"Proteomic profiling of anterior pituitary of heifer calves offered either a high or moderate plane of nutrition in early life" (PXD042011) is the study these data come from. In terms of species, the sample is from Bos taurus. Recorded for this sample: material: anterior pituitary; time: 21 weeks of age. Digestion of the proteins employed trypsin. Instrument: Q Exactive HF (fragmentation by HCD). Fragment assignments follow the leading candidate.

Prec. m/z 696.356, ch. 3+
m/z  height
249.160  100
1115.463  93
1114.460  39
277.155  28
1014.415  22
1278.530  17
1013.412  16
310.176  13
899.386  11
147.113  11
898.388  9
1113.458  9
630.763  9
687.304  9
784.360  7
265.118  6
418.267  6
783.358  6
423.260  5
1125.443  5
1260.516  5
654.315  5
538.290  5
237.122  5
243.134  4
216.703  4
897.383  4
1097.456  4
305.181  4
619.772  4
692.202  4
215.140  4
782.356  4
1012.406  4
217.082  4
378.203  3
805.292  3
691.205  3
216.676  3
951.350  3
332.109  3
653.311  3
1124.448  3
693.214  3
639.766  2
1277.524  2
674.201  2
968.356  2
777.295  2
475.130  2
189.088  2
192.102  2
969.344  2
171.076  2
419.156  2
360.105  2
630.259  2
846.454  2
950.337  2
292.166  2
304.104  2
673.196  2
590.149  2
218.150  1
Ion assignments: 147.113 = y1 +K, 846.454 = y7, 243.134 = b2 +IE, 215.140 = a2
Assignment: IEELKQENQETLDQLEK [60%] / other [40%]
Neutral mass: 2086.046 Da
Likely also present: LYTDDEDDIYK, 2+, precursor 695.31. Ions: 277.155 = b2, 310.176 = y2, 378.203 = b3, 423.260 = y3, 538.290 = y4, 653.311 = y5, 782.356 = y6, 897.383 = y7, 1012.406 = y8, 1113.458 = y9